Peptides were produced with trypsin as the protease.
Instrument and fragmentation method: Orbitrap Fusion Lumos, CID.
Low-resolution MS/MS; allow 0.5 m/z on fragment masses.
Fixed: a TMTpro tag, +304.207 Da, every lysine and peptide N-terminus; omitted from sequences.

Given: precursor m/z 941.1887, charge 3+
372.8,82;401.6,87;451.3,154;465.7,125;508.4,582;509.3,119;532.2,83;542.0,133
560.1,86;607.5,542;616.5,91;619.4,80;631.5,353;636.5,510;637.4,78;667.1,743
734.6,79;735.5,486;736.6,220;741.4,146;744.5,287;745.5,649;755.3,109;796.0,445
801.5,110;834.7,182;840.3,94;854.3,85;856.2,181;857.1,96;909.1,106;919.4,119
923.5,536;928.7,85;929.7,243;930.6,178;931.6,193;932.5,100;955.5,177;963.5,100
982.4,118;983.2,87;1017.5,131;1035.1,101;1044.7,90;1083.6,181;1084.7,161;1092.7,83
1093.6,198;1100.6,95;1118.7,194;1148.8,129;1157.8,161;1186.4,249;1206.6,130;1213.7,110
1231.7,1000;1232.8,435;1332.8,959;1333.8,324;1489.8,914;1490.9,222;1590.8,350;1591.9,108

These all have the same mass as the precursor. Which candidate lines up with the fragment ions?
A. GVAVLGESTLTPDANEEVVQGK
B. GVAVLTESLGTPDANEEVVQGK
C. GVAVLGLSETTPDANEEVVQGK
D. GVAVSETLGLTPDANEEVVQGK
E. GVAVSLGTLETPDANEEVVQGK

GVAVLGESTLTPDANEEVVQGK, candidate A.

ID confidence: 0.99
Fragment ions: 451.3 (y1), 508.4 (y2), 509.3 (y2+i), 532.2 (b3), 560.1 (b9(2+)), 616.5 (b10(2+)), 619.4 (y3-NH3), 631.5 (b4), 636.5 (y3), 637.4 (y3+i), 667.1 (b11(2+)), 735.5 (y4), 736.6 (y4+i), 744.5 (b5), 745.5 (y11(2+)), 796.0 (y12(2+)), 801.5 (b6), 834.7 (y5), 963.5 (y6), 1017.5 (b8), 1035.1 (b18-H2O(2+)), 1092.7 (y7), 1093.6 (b19(2+)), 1100.6 (b9-H2O), 1118.7 (b9), 1148.8 (b20-H2O(2+)), 1157.8 (b20(2+)), 1186.4 (b21(2+)), 1206.6 (y8), 1213.7 (b10-H2O), 1231.7 (b10), 1232.8 (b10+i), 1332.8 (b11), 1333.8 (b11+i), 1489.8 (y11), 1490.9 (y11+i), 1590.8 (y12), 1591.9 (y12+i)